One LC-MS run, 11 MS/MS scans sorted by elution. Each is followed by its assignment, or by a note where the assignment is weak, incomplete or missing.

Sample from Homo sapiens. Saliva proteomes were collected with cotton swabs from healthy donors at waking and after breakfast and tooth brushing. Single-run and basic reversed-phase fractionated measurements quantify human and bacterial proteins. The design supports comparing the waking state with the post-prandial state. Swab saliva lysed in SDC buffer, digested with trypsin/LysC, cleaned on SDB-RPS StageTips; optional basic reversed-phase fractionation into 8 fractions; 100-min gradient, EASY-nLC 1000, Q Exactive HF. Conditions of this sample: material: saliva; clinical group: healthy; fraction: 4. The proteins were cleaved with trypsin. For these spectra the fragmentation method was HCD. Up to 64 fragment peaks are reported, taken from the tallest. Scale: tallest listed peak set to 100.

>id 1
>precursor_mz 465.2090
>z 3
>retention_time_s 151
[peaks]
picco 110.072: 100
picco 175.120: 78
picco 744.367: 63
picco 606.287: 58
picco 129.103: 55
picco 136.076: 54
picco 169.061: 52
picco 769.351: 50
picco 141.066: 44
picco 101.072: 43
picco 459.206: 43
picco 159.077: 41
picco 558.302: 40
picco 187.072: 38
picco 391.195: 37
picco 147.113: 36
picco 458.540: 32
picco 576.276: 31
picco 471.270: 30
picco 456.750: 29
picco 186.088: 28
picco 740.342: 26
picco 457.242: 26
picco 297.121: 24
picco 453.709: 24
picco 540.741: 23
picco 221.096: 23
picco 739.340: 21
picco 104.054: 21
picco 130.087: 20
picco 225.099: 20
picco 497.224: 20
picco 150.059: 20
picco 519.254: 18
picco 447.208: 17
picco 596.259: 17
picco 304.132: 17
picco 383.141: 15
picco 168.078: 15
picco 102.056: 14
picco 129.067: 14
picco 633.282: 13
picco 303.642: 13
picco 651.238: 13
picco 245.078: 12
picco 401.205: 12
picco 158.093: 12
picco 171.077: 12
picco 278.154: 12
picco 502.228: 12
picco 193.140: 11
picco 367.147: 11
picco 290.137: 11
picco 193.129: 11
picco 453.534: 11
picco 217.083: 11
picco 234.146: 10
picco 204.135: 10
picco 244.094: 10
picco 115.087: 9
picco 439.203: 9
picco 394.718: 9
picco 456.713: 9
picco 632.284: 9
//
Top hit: QGQSSHYSQTDR (99%)
Precursor error: +2.4 ppm
Share of listed intensity explained: 47%
From protein: Repetin (RPTN, Q6XPR3)
Organism: Homo sapiens
Matched peaks:
ion	m/z
a1	101.07
immonium H	110.07
immonium Y	136.08
a2	158.09
b2-H2O	168.08
b2-NH3	169.06
y1	175.12
b2	186.09
internal-TD	217.08
internal-SH	225.10
b3-NH3	297.12
b6-H2O(2+)	304.13
y3	391.20
y7(2+)	453.71
precursor-H2O(3+)	459.21
y8(2+)	497.22
y4-NH3	502.23
y4	519.25
y9(2+)	540.74
y10-NH3(2+)	596.26
y5	606.29
y11(2+)	633.28
y6	769.35

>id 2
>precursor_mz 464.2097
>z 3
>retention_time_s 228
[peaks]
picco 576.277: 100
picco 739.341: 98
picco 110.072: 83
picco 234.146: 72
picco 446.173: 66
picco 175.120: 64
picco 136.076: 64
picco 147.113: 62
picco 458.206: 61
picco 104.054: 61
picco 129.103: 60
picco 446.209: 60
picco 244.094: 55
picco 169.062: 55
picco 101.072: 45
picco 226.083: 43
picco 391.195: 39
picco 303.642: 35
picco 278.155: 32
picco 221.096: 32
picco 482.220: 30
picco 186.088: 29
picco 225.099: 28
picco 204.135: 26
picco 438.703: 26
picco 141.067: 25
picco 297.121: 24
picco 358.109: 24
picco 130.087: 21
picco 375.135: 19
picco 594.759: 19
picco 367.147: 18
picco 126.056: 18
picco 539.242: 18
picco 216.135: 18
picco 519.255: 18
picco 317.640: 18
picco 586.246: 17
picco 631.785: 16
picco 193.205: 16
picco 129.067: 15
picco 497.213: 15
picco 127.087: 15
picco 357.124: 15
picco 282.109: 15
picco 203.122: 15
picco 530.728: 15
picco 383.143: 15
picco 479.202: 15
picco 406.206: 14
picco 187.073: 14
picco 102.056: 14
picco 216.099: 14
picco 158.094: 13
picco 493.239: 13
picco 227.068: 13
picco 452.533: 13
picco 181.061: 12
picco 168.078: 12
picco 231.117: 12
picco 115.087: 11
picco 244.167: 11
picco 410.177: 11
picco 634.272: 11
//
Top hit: QGQNSHYGQTDR (99%)
Precursor error: +3.7 ppm
Share of listed intensity explained: 47%
From protein: Repetin (RPTN, Q6XPR3)
Organism: Homo sapiens
Matched peaks:
ion	m/z
a1	101.07
immonium H	110.07
immonium Y	136.08
a2	158.09
b2-H2O	168.08
b2-NH3	169.06
y1	175.12
b2	186.09
internal-SH	225.10
b3-NH3	297.12
b6-H2O(2+)	317.64
y3	391.20
b4-H2O	410.18
y7(2+)	438.70
precursor-H2O(3+)	458.21
y8(2+)	482.22
b5-H2O	497.21
y4	519.26
y9-NH3(2+)	530.73
y9(2+)	539.24
y5	576.28
y10-NH3(2+)	594.76
y11(2+)	631.79
b6-H2O	634.27
y6	739.34

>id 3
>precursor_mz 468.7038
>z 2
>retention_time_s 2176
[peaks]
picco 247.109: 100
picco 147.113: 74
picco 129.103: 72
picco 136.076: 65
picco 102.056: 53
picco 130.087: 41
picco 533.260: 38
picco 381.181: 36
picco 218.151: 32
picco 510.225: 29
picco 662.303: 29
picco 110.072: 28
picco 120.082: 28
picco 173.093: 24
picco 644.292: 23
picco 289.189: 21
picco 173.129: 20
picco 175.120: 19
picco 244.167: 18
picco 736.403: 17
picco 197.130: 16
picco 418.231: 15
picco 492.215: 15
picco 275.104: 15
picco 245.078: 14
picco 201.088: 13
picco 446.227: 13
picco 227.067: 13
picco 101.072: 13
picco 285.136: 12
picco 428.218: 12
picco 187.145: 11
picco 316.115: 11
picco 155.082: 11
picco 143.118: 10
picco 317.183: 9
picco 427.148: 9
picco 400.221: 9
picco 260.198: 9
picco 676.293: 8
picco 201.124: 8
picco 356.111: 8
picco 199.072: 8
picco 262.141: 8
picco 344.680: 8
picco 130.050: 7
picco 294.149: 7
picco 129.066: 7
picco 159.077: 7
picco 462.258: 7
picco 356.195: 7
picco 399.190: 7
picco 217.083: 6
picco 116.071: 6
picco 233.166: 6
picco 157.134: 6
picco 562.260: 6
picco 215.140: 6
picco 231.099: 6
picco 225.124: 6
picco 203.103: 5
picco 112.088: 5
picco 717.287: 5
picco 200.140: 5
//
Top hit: [Gln->pyro-Glu]-QYEDEAAK (99%)
Precursor error: +6.2 ppm
Share of listed intensity explained: 60%
From protein: Periplakin (PPL, O60437)
Organism: Homo sapiens
Matched peaks:
ion	m/z
immonium Q	101.07
immonium E	102.06
y1-H2O	129.10
y1-NH3	130.09
immonium Y	136.08
y1	147.11
internal-EA-CO	173.09
y2-H2O	200.14
internal-EA	201.09
y2-NH3	201.12
internal-ED-CO	217.08
y2	218.15
internal-ED-H2O	227.07
internal-ED	245.08
a2	247.11
b2	275.10
y3	289.19
internal-DEA	316.12
y4-H2O	400.22
y4	418.23
y5	533.26
y6-H2O	644.29
y6	662.30

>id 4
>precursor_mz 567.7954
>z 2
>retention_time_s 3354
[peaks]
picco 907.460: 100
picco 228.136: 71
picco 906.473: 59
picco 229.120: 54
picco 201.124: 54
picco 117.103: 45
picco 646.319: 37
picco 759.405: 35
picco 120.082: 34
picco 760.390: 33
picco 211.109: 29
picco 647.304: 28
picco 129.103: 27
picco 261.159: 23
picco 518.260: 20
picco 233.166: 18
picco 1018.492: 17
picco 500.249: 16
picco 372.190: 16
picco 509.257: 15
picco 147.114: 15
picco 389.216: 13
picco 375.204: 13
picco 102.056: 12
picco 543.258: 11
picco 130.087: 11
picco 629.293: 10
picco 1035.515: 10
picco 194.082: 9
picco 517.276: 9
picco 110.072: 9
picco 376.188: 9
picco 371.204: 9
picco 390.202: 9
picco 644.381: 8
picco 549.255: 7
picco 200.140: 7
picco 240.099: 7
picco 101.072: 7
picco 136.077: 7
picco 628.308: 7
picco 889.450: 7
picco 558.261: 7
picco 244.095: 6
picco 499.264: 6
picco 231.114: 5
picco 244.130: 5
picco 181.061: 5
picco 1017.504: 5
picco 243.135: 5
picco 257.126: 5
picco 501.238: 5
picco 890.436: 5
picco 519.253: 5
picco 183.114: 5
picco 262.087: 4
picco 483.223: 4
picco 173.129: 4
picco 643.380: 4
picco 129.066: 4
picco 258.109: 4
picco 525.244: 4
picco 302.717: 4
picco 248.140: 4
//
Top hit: VQFLEQ[Deamidated]QNK (75%); VQ[Deamidated]FLEQQNK (15%); VQFLEQQ[Deamidated]NK (5%)
Too few site-determining ions to place the modification firmly.
From protein: Keratin, type II cytoskeletal 4 (KRT4, P19013)
Organism: Homo sapiens
Matched peaks for the first candidate:
ion	m/z
immonium Q	101.07
immonium E	102.06
immonium F	120.08
y1-H2O	129.10
y1-NH3	130.09
y1	147.11
a2	200.14
b2-NH3	211.11
b2	228.14
internal-LE	243.14
y2-NH3	244.13
internal-Q[Deamidated]Q	258.11
y2	261.16
y3-H2O	371.20
y3-NH3	372.19
b3	375.20
y3	389.22
internal-FLE	390.20
y4-H2O	500.25
y4-NH3	501.24
y8-H2O(2+)	509.26
y4	518.26
y5-H2O	629.29
y5	647.30
y6	760.39
y7-H2O	889.45
y7-NH3	890.44
y7	907.46
y8-H2O	1017.50
y8-NH3	1018.49
y8	1035.52

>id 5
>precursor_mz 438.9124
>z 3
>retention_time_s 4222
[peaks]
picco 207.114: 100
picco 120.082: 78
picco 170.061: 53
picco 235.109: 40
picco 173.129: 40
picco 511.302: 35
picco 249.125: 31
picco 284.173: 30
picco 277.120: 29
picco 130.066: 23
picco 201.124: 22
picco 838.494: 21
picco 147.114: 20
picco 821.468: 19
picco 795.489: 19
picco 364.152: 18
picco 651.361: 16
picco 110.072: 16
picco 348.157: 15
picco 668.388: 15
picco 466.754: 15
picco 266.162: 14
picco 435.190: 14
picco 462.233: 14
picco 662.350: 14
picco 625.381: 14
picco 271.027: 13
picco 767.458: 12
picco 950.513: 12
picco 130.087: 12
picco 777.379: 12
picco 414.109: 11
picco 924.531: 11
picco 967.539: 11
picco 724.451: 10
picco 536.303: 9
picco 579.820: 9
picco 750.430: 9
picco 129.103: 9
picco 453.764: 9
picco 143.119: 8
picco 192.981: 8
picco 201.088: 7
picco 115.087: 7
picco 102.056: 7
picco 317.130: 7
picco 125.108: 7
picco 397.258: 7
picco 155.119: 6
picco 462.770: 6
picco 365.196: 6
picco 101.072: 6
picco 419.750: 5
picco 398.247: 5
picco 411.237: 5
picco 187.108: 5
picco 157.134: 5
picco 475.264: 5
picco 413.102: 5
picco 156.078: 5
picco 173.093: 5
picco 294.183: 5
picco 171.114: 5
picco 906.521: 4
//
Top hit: LSFEAVRN[Deamidated]IHK (90%); LSFEAVR[Deamidated]NIHK (5%)
Too few site-determining ions to place the modification firmly.
Precursor error: +4.7 ppm
Share of listed intensity explained: 43%
From protein: Stromal interaction molecule 1 (STIM1, Q13586)
Organism: Homo sapiens
Matched peaks for the first candidate:
ion	m/z
immonium E	102.06
immonium H	110.07
immonium F	120.08
y1-H2O	129.10
y1-NH3	130.09
y1	147.11
a2	173.13
b2	201.12
y2-H2O	266.16
y2	284.17
internal-FEA	348.16
internal-SFE	364.15
y3	397.26
y7-NH3(2+)	411.24
y7(2+)	419.75
internal-SFEA	435.19
y8-H2O(2+)	475.26
y5-NH3	651.36
y5	668.39
y6-NH3	750.43
y6	767.46
y7-NH3	821.47
y7	838.49
y8-NH3	950.51
y8	967.54

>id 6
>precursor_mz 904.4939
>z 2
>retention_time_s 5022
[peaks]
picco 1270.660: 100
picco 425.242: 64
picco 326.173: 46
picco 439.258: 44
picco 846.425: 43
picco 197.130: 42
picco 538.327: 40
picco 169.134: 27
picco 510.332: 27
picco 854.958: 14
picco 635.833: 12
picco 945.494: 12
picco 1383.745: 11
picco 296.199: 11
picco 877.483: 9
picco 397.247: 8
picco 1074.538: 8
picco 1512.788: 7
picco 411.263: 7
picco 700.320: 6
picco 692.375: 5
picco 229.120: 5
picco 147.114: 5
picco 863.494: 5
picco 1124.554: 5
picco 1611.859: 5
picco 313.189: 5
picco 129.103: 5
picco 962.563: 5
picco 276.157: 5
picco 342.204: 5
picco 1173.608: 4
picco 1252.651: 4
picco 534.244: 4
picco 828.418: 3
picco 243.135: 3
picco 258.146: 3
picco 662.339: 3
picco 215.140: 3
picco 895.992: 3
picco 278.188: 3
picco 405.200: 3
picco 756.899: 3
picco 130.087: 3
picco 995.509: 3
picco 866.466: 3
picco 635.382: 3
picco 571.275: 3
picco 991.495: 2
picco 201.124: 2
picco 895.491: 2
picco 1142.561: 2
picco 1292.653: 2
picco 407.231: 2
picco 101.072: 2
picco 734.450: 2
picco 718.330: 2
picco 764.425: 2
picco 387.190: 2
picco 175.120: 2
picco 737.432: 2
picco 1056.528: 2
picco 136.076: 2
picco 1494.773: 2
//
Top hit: VPVELPVEVPSKQ[Deamidated]EEK (99%)
Precursor error: +6.5 ppm
Share of listed intensity explained: 94%
From protein: Involucrin (IVL, P07476)
Organism: Homo sapiens
Matched peaks:
ion	m/z
y1-H2O	129.10
y1-NH3	130.09
y1	147.11
a2	169.13
b2	197.13
internal-VE-CO	201.12
internal-EL-CO	215.14
internal-VE	229.12
internal-EL	243.14
y2-H2O	258.15
y2	276.16
b3-H2O	278.19
b3	296.20
internal-PSK	313.19
internal-PVE	326.17
internal-VEL	342.20
y3-H2O	387.19
a4	397.25
y3	405.20
b4-H2O	407.23
b4	425.24
internal-PVEL	439.26
a5	510.33
y4	534.24
b5	538.33
internal-PSKQ[Deamidated]E	571.28
b6	635.38
y11(2+)	635.83
y5	662.34
y12(2+)	692.38
internal-PSKQ[Deamidated]EE	700.32
b7	734.45
y13(2+)	756.90
y7-H2O	828.42
y7	846.43
y15(2+)	854.96
b8	863.49
precursor-H2O(2+)	895.49
precursor-H2O(2+) 13C	895.99
y8	945.49
b9	962.56
y9-H2O	1056.53
y9	1074.54
y10	1173.61
y11-H2O	1252.65
y11	1270.66
y12	1383.75
y13-H2O	1494.77
y13	1512.79
y14	1611.86

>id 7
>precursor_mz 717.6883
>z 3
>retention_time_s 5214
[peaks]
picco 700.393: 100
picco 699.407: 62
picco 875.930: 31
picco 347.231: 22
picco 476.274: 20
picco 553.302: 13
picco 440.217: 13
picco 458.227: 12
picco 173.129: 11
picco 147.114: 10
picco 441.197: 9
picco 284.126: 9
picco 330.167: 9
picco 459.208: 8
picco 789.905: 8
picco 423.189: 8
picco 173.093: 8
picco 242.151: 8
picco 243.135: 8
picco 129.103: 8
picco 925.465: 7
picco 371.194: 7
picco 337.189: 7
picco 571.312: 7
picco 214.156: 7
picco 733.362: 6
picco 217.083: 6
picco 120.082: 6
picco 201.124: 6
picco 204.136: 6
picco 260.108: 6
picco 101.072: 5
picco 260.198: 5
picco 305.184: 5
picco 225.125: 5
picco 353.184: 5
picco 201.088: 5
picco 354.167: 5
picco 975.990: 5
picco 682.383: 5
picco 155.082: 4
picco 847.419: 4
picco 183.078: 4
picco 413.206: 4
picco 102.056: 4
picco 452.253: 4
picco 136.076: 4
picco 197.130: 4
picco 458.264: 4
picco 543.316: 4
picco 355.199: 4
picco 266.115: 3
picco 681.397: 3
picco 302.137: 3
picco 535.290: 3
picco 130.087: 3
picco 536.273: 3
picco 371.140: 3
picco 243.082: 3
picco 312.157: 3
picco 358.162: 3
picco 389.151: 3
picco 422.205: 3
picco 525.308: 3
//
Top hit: Q[Deamidated]ATVGDINTERPGMLDFTGK (99%)
Precursor error: +5.4 ppm
Share of listed intensity explained: 30%
From protein: Acyl-CoA-binding protein (DBI, P07108)
Organism: Homo sapiens
Matched peaks:
ion	m/z
a1	102.06
immonium F	120.08
y1-H2O	129.10
y1-NH3	130.09
y1	147.11
a2	173.09
b2-H2O	183.08
b2	201.09
y2	204.14
b3-H2O	284.13
b3	302.14
y3	305.18
b5-H2O	440.22
b5-NH3	441.20
y4	452.25
b5	458.23
y13(2+)	733.36
y14(2+)	789.91
y15(2+)	847.42
y16(2+)	875.93
y17(2+)	925.47
y18(2+)	975.99

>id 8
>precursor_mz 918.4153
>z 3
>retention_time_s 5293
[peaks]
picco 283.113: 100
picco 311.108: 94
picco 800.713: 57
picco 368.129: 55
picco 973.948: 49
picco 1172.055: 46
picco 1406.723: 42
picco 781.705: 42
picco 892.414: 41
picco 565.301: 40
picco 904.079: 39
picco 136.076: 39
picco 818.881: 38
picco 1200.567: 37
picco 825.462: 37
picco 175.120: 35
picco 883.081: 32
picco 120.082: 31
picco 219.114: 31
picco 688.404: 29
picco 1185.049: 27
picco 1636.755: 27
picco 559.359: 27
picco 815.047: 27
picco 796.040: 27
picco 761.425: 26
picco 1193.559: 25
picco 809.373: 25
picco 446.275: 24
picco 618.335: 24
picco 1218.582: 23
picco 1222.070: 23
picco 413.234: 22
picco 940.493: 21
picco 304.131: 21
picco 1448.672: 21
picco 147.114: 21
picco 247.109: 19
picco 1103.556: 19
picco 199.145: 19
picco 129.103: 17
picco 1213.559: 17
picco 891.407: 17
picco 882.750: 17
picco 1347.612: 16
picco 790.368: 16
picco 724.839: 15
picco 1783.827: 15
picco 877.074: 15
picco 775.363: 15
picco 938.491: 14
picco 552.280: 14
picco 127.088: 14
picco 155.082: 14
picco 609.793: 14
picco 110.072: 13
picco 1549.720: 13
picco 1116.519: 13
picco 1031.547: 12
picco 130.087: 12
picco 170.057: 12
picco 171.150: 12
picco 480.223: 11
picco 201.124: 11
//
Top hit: M[Oxidation]YGPGGGK[Carbamyl]YFSTTEDYDHEITGLR (90%); [Carbamyl]-M[Oxidation]YGPGGGKYFSTTEDYDHEITGLR (10%)
Too few site-determining ions to place the modification firmly.
Precursor error: +6.0 ppm
Share of listed intensity explained: 64%
From protein: Pancreatic adenocarcinoma up-regulated factor (ZG16B, Q96DA0)
Organism: Homo sapiens
Matched peaks for the first candidate:
ion	m/z
immonium H	110.07
immonium F	120.08
internal-GP-CO	127.09
immonium Y	136.08
internal-GP	155.08
y1	175.12
b2-CH4SO	247.11
a2	283.11
b3-CH4SO	304.13
b2	311.11
b3	368.13
y7(2+)	413.23
y4	446.28
y9(2+)	552.28
y5	559.36
y10(2+)	609.79
y6	688.40
y12(2+)	724.84
y13(2+)	775.36
y21(3+)	796.04
y22(3+)	815.05
y14(2+)	818.88
y7	825.46
y15(2+)	892.41
y8	940.49
y16(2+)	973.95
y9	1103.56
y19(2+)	1116.52
y21-NH3(2+)	1185.05
y21(2+)	1193.56
y10-H2O	1200.57
y22-NH3(2+)	1213.56
y10	1218.58
y22(2+)	1222.07
y12	1448.67
y13	1549.72
y14	1636.76
y15	1783.83

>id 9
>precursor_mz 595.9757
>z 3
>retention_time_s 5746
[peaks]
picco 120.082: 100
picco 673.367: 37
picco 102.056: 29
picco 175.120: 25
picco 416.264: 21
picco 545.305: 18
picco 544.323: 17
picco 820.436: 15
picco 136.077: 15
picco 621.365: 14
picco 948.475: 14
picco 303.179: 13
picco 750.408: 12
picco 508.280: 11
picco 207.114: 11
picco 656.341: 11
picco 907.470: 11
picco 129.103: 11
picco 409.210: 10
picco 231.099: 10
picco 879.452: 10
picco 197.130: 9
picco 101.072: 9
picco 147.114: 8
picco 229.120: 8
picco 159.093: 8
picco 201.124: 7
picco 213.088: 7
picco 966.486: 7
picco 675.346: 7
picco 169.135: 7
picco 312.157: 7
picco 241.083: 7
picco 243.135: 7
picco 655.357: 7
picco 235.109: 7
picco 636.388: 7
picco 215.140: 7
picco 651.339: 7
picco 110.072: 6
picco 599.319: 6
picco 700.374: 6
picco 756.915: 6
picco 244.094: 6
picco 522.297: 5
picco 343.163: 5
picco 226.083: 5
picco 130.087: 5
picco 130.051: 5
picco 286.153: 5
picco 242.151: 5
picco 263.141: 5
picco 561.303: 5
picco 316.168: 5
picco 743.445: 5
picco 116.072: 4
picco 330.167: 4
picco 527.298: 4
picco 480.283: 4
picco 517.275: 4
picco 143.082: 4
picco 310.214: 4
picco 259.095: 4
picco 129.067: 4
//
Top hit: VPDPVLEESFQ[Deamidated]QLQR (60%); VPDPVLEESFQQ[Deamidated]LQR (40%)
Too few site-determining ions to place the modification firmly.
From protein: Periplakin (PPL, O60437)
Organism: Homo sapiens
Matched peaks for the first candidate:
ion	m/z
immonium Q	101.07
immonium E	102.06
immonium F	120.08
a2	169.14
y1	175.12
b2	197.13
internal-SF-CO	207.11
internal-PD	213.09
internal-LE-CO	215.14
internal-EE-CO	231.10
internal-SF	235.11
internal-EE-H2O	241.08
internal-QL	242.15
internal-LE	243.14
internal-EE	259.10
y2-NH3	286.15
y2	303.18
internal-PVL	310.21
b3	312.16
b4	409.21
y3	416.26
a5	480.28
b5	508.28
internal-PDPVL	522.30
y4-NH3	527.30
y4	544.32
b6	621.37
internal-PDPVLE	651.34
y5-NH3	656.34
y5	673.37
b7	750.41
y6	820.44
b8	879.45
y7	907.47
b9-H2O	948.48
b9	966.49

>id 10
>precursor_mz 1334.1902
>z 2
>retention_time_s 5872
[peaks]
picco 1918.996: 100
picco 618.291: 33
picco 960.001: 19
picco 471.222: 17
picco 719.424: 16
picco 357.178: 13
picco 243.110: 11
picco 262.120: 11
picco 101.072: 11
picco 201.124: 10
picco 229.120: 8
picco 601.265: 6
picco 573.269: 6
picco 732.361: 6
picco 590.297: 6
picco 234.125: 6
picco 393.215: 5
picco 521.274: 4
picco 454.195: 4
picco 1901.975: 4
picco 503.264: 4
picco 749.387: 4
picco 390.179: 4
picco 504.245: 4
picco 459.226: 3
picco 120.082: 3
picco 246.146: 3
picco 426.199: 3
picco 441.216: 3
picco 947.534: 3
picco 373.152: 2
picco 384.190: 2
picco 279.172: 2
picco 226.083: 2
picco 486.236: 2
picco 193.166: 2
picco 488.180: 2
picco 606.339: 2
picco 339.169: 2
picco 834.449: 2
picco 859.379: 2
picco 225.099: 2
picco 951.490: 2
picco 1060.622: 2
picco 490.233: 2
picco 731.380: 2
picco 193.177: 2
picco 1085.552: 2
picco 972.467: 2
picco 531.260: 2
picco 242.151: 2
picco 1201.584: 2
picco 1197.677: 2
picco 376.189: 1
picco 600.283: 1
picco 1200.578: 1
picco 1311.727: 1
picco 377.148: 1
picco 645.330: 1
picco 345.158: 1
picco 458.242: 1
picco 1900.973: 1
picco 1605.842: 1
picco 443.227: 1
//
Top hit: DYVRSKIAEYMNHLIDIGVAGFR (90%)
Precursor error: +0.7 ppm
Share of listed intensity explained: 46%
Matched peaks:
ion	m/z
immonium F	120.08
internal-ID-CO	201.12
internal-ID	229.12
y6	606.34
y7	719.42
b6-H2O	731.38
y8	834.45
y9	947.53
y17-NH3(2+)	951.49
y17(2+)	960.00
y10	1060.62
y11	1197.68
y12	1311.73
y14	1605.84
y17-H2O	1900.97
y17-NH3	1901.98
y17	1919.00

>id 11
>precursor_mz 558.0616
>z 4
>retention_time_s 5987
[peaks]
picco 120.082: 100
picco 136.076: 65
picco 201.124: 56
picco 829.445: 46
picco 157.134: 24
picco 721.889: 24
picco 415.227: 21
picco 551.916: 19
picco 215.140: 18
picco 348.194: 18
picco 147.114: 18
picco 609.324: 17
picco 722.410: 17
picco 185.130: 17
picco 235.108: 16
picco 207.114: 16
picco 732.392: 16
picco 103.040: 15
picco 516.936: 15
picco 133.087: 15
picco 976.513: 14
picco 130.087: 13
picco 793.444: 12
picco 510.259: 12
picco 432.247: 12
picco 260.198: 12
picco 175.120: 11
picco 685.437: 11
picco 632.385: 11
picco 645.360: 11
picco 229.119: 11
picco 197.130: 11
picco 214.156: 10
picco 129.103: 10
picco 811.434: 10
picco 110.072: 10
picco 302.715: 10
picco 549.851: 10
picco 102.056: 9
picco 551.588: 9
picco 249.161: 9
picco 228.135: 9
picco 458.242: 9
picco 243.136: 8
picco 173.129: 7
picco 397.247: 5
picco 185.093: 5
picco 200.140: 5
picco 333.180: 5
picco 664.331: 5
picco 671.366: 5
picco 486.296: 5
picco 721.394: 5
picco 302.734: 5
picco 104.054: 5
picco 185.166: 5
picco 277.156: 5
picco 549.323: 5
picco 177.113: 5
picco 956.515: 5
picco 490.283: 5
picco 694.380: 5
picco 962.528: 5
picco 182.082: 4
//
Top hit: LAPDPSLVIYAIFPSGGVVADK (90%)
Precursor error: +3.6 ppm
Share of listed intensity explained: 62%
From protein: Alpha-2-macroglobulin-like protein 1 (A2ML1, A8K2U0)
Organism: Homo sapiens
Matched peaks:
ion	m/z
immonium F	120.08
y1-H2O	129.10
y1-NH3	130.09
immonium Y	136.08
y1	147.11
a2	157.13
internal-SL-CO	173.13
internal-PS	185.09
b2	185.13
internal-SL	201.12
internal-YA-CO	207.11
internal-YA	235.11
internal-IY-CO	249.16
internal-IY	277.16
y3	333.18
internal-IYA	348.19
internal-PSLV	397.25
y9(2+)	415.23
y4	432.25
internal-PDPSL	510.26
internal-PDPSLV	609.32
y7	645.36
b7	694.38
y8	732.39
b8	793.44
y9-H2O	811.43
y9	829.45
y10	976.51